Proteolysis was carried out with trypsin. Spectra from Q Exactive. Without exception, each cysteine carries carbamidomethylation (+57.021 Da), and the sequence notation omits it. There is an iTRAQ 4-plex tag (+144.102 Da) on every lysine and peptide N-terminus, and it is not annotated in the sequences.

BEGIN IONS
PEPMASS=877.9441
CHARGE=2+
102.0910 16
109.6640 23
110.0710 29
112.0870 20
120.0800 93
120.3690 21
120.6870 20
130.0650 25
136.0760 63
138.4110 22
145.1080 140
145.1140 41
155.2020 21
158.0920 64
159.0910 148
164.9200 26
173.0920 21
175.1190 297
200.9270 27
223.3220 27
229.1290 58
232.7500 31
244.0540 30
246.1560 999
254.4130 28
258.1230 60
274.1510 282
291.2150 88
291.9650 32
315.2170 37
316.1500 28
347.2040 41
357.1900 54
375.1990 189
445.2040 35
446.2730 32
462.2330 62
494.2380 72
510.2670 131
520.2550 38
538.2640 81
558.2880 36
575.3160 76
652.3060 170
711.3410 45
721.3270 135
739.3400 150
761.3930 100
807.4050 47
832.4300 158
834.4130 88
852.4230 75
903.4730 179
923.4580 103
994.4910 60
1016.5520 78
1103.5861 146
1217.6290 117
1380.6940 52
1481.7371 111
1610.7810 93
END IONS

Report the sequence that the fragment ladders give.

Precursor neutral mass is 1753.874 Da (m/z 877.9441, charge state 2+).

Reading from the C-terminal end, the y series starts at water plus a proton (19.018):
y1 175.1190: +156.1012 = R
y2 246.1560: +71.0370 = A
y4 462.2330: +216.0770 = a gap, perhaps D + T, or E + S
y5 575.3160: +113.0830 = L/I
y6 761.3930: +186.0770 = W
y7 832.4300: +71.0370 = A
y8 903.4730: +71.0430 = A
y9 1016.5520: +113.0790 = L/I
y10 1103.5861: +87.0341 = S
y11 1217.6290: +114.0429 = N
y12 1380.6940: +163.0650 = Y
y13 1481.7371: +101.0431 = T
What is left from the last y ion to MH+: 273.14 = E with the terminal +144.10

b series (read from the N-terminus; start 1.007, a proton):
b1 274.1510: +273.1437 = E with the terminal +144.10
b2 375.1990: +101.0480 = T
b3 538.2640: +163.0650 = Y
b4 652.3060: +114.0420 = N
b5 739.3400: +87.0340 = S
b6 852.4230: +113.0830 = L/I
b7 923.4580: +71.0350 = A
b8 994.4910: +71.0330 = A

Combined: ETYNSLAAWL<216.0770>AR. These steps give only the mass of each gap. Mass does not tell L from I, so L stands for either.

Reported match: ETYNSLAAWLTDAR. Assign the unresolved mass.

- TD: calculated 216.075, observed 216.0770
Its calculated mass is 1753.876 Da, and the precursor gives 1753.874.

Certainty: 0.99
Fragment assignments: immonium R-NH3 at 112.0870, immonium Y at 136.0760, tag ion at 145.1080, y(1)-NH3 at 158.0920, immonium W at 159.0910, y(1) at 175.1190, y(2)-NH3 at 229.1290, y(2) at 246.1560, int. AW at 258.1230, b(1) at 274.1510, a(2) at 347.2040, b(2)-H2O at 357.1900, b(2) at 375.1990, y(4)-NH3 at 445.2040, y(4) at 462.2330, a(3) at 510.2670, b(3)-H2O at 520.2550, b(3) at 538.2640, y(5)-NH3 at 558.2880, y(5) at 575.3160, b(4) at 652.3060, a(5) at 711.3410, b(5)-H2O at 721.3270, b(5) at 739.3400, y(6) at 761.3930, y(7) at 832.4300, b(6)-H2O at 834.4130, b(6) at 852.4230, y(8) at 903.4730, b(7) at 923.4580, b(8) at 994.4910, y(9) at 1016.5520, y(10) at 1103.5861, y(11) at 1217.6290, y(12) at 1380.6940, y(13) at 1481.7371